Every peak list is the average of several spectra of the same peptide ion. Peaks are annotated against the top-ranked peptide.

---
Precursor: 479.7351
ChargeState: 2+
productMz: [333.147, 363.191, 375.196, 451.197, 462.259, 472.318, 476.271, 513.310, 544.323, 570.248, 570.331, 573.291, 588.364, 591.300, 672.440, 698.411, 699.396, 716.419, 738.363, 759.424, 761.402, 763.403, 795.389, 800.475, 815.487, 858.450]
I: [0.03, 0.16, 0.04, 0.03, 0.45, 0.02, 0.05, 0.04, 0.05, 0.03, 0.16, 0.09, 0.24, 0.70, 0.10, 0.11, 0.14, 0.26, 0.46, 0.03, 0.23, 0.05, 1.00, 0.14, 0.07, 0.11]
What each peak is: 363.191 y3 | 462.259 y4 | 573.291 y5-H2O | 591.300 y5 | 738.363 y6 | 795.389 y7
Peptide call: YGFEVSTR
Match confidence: 99%
PTMs: none
Formula: C43H63N11O14
Share of listed intensity explained: 59%
Bond coverage: 5 of 7
Order taken from the database: S6-R8

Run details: Biological source: Zea mays. Peptide fragmentation: CID.